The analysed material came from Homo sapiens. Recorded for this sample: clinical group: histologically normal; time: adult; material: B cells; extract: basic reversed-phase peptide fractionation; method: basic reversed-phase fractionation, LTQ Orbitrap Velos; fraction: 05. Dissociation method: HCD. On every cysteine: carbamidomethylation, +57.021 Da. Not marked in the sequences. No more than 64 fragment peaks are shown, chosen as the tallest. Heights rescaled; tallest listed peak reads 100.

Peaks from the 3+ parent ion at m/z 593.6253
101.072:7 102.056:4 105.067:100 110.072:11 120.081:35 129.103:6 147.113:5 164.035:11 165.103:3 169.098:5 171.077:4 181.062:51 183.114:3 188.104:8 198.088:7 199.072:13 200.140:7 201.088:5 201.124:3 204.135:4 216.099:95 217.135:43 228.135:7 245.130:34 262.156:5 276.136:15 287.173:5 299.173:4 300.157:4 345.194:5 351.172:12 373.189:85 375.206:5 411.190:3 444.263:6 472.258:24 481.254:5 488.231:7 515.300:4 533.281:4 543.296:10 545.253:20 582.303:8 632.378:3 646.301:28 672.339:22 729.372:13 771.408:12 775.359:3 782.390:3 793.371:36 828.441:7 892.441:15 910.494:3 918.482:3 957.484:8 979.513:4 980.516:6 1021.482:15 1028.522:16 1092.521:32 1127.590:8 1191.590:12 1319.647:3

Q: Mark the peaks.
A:
- y1, 147.113
- y2, 204.135
- y3, 351.172
- y4, 488.231
- y5, 545.253
- y6, 646.301
- y7, 793.371
- y8, 892.441
- y9, 1021.482
- y10, 1092.521
- y11, 1191.590
- y12, 1319.647
- y14++, 782.390
- b2, 216.099
- y1-H2O, 129.103
- y3-CH4SO, 287.173
- y5-CH4SO, 481.254
- y6-CH4SO, 582.303
- y7-CH4SO, 729.372
- y7-H2O, 775.359
- y8-CH4SO, 828.441
- y9-CH4SO, 957.484
- y10-CH4SO, 1028.522
- y11-CH4SO, 1127.590
- b2-H2O, 198.088
- b2-NH3, 199.072
- a2, 188.104
- internal QVA, 299.173
- internal VAE, 300.157
- internal QPF, 373.189
- internal FQV, 375.206
- internal PFQV, 472.258
- internal PFQVA, 543.296
- internal PFQVAE, 672.339
- Q immonium, 101.072
- E immonium, 102.056
- H immonium, 110.072
- F immonium, 120.081

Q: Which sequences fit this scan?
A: SQPFQVAEVFTGHM(ox)GK
Confidence: very high, 99%

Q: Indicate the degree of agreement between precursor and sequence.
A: The theoretical value, m/z 593.6225, yields a relative error of +4.7 ppm.

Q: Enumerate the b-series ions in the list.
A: b2.